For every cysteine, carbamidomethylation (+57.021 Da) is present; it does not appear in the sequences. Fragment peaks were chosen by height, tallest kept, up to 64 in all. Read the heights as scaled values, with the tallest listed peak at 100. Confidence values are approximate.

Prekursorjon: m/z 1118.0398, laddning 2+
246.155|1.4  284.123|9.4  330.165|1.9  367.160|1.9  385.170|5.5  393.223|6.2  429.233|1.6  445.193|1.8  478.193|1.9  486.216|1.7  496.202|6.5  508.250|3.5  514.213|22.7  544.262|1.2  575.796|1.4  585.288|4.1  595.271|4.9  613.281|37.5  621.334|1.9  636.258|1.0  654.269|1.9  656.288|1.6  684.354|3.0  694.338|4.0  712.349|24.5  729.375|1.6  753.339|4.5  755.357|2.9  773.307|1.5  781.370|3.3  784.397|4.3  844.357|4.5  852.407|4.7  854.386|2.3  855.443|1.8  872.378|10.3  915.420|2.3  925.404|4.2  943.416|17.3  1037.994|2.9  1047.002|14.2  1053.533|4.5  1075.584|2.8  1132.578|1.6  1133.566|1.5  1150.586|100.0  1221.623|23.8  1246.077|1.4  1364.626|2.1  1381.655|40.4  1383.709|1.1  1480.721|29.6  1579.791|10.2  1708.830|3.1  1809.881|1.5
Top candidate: [Carbamyl]-VPADTEVVCAPPTAYIDFAR
P(correct): 99%
Modified residues: carbamylation on the N-terminus
Molecular formula: C99H151N25O32S
Precursor mass error: -1.2 ppm
Share of listed intensity explained: 74%
Backbone bonds with an ion: 14 of 19
Protein: Triosephosphate isomerase (TPI1, P60174)
Precursor neutral mass: 2234.065 Da
Identified fragments: y_2 (246.155), int(PAD) (284.123), int(TEV) (330.165), int(PADT) (385.170), y_3 (393.223), int(TEVV) (429.233), int(DTEV) (445.193), y_4 (508.250), int(PADTE) (514.213), y_10^2+ (575.796), int(PADTEV) (613.281), y_5 (621.334), b_6 (656.288), b_7 (755.357), y_6 (784.397), y_19-H2O^2+ (1037.994), y_19^2+ (1047.002), y_9 (1053.533), y_10-H2O (1132.578), y_10-NH3 (1133.566), y_10 (1150.586), y_11 (1221.623), y_12-NH3 (1364.626), y_12 (1381.655), y_13 (1480.721), y_14 (1579.791), y_15 (1708.830), y_16 (1809.881)

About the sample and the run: The sample derives from Homo sapiens. Experimental condition: strain: BT-474; material: cultured breast cancer cells; extract: full proteome, hydrophilic strong anion exchange fractionation; fraction: 14. The protein sample was treated with trypsin for digestion. Fragmentation: HCD.